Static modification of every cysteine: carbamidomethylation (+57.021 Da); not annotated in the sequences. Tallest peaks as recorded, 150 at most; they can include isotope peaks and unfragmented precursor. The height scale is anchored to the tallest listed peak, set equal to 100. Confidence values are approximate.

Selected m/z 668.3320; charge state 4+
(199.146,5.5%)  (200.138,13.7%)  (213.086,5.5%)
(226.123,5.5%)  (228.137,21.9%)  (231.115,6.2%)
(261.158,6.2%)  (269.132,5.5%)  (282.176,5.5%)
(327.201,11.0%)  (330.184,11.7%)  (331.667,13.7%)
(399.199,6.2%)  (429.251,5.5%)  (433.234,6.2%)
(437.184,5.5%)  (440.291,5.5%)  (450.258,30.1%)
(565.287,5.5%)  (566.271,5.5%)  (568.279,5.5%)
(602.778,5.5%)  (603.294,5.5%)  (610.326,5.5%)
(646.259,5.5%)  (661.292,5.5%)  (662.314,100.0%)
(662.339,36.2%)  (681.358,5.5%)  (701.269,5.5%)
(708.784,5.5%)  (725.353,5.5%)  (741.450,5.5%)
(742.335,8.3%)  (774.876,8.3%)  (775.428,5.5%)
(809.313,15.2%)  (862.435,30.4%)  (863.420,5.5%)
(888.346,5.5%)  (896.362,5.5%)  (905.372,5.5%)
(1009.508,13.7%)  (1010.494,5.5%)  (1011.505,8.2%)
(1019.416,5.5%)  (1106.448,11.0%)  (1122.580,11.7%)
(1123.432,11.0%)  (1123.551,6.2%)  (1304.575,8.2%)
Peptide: NLGNSCYLNSVVQVLFSIPDFQR (confidence 0.90)
Modified residues: only the fixed ones
Calculated monoisotopic mass: 2669.3272 Da
Error: -10.6 ppm
Share of listed intensity explained: 53%
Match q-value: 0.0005
Protein: Ubiquitin carboxyl-terminal hydrolase 5 (USP5, P45974)
Position in protein: 330-352
Order taken from the database: N1-L2, G3-N4, S5-C6, L8-V14, S17-I18, P19-R23
Fragment ions:
200.138 a2
213.086 int. PD
228.137 b2
261.158 int. LF
327.201 int. VVQ
331.667 y5^2
399.199 b4
437.184 int. CYL
646.259 b6
662.314 y5
809.313 b7
862.435 y7
905.372 b8-NH3
1009.508 y8
1019.416 b9-NH3
1106.448 b10-NH3
1122.580 y9
1304.575 b12-NH3

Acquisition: The sample was taken from Homo sapiens. Experimental condition: strain: 201B7 induced pluripotent stem cell line (passage 32); material: cell lysate tryptic digest. The peptides result from digestion with trypsin. The data come from TripleTOF 5600.